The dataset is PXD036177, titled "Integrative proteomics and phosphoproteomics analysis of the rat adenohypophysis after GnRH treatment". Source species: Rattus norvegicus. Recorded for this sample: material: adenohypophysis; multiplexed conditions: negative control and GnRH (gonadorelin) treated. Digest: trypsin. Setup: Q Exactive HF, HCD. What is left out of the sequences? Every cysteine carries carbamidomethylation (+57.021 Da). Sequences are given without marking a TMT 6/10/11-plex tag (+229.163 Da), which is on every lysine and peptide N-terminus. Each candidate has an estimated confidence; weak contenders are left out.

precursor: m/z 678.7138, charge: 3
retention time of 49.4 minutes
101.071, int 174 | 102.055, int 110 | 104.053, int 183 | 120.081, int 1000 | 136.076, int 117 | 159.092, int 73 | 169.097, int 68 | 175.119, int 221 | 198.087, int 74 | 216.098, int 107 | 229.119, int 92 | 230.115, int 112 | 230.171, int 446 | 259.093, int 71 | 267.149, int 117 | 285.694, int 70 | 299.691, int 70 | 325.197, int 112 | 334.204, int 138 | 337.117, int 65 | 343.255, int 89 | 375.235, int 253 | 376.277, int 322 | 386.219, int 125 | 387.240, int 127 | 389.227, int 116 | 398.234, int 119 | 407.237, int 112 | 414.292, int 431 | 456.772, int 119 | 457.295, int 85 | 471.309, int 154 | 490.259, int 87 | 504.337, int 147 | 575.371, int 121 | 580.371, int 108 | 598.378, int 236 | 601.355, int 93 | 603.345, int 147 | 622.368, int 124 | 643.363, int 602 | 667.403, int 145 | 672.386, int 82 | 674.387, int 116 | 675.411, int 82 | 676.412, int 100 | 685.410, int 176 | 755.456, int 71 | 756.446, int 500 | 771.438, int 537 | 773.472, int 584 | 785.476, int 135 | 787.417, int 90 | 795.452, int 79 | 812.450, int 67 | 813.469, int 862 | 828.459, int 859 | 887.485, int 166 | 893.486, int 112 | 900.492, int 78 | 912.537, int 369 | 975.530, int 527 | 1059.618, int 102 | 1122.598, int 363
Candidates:
1. LAPSSQVFFGPALDTVR (99%)
Modifications: only the fixed ones | Chemical formula: C91[13C]4H149N22[15N]O26 | Theoretical neutral mass: 2033.1149 Da | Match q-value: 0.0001 | Organism: Rattus norvegicus | Observed mass: 2033.120 Da | Order taken from the database: P3-S4, T15-V16
Annotated peaks:
| m/z | ion |
|---|---|
| 120.081 | imm. F |
| 813.469 | b6 |
| 828.459 | y8 |
| 771.438 | y7 |
| 975.530 | y9 |
| 230.171 | tag ion |
| 414.292 | b2 |
| 912.537 | b7 |
| 1122.598 | y10 |
| 375.235 | y3 |
| 598.378 | b4 |
| 175.119 | y1 |
| 685.410 | b5 |
| 101.071 | imm. Q |
| 603.345 | y5 |
| 667.403 | b5-H2O |
| 785.476 | a6 |
| 386.219 | y7++ |
| 674.387 | y6 |
| 580.371 | b4-H2O |
| 216.098 | int(SQ) |
| 229.119 | int(LD) |
| 343.255 | b1 |
| 490.259 | y4 |
| 795.452 | b6-H2O |
| 198.087 | int(SQ-H2O) |
| 169.097 | int(AP) |
Probable co-eluting peptide: NIADLMTQAGVEELDAENKIPTAQK, 5+, precursor 678.18. Ions: y1 376.277, b2 457.295, y2 504.337, y3 575.371, b4 643.363, b5 756.446, y5 773.472, b6 887.485